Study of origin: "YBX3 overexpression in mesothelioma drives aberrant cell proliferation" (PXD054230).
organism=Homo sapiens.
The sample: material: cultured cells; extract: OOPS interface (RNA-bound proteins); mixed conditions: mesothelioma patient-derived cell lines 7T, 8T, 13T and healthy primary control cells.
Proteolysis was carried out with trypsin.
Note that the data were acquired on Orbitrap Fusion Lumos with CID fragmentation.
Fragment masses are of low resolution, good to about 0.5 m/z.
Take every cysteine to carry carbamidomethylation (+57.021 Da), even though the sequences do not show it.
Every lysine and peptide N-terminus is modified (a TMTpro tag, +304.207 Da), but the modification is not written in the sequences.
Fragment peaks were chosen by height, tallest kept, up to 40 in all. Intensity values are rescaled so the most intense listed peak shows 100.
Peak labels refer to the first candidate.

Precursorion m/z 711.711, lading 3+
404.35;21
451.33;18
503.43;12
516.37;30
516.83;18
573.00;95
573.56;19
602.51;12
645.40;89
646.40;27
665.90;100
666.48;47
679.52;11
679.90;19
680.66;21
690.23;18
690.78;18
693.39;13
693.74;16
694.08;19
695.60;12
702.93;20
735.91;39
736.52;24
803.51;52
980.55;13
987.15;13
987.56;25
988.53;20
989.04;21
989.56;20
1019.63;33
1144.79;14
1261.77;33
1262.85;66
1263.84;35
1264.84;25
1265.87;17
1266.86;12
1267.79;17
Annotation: b1 = 404.35; b7(2+) = 516.37; b8(2+) = 573.00; y6 = 645.40; y6 iso1 = 646.40; b9(2+) = 665.90; b11-H2O(2+) = 735.91; y8 = 803.51; y9 = 989.56; b8 = 1144.79
Shortlist:
1. VTTNPVDLWSAPSSQAR 90%
Modified residues: only the fixed ones
Theoretical neutral mass: 2132.1187 Da
Intensity explained: 43%
Backbone bonds with an ion: 5 of 16
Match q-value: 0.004
Protein match: NPC intracellular cholesterol transporter 1 (NPC1, O15118)
Observed mass: 2132.111 Da
Order taken from the database: T2-D7, S10-A11, P12-R17